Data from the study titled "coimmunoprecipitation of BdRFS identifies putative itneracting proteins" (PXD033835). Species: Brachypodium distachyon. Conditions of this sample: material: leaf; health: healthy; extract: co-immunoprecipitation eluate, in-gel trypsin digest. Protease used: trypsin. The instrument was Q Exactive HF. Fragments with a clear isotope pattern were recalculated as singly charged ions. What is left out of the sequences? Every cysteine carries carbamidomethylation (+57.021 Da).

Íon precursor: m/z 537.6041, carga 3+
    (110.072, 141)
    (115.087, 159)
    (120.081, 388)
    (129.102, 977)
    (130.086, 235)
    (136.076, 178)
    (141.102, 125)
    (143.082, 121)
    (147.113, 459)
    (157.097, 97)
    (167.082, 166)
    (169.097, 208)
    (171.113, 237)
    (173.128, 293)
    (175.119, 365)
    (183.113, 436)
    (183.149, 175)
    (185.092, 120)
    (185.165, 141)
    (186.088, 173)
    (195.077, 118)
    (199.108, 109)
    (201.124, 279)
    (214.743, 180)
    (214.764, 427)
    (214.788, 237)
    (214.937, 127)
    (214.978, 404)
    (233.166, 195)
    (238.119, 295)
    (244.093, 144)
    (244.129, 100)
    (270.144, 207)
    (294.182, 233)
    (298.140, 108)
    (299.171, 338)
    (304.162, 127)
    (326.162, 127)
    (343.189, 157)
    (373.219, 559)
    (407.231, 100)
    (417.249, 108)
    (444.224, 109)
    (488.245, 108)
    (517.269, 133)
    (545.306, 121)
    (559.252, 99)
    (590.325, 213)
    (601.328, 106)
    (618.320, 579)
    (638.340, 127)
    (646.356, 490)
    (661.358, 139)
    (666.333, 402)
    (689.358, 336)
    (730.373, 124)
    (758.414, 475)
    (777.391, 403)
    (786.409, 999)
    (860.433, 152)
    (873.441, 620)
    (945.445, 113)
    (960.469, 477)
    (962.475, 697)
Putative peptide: AATPLAM[Oxidation]GSGHIDPTR
Conf.: 90%
Next best: -
Modifications: oxidation on M7
Matched intensity: 10%
Bonds covered: 6 of 15
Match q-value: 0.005
Order not fixed by the main ion series: P4-H11, P14-T15
Assigned peaks: 110.072 immonium H; 115.087 a2+; 143.082 b2+; 175.119 y1+; 244.129 b3+; 373.219 y3+; 488.245 y4+; 601.328 y5+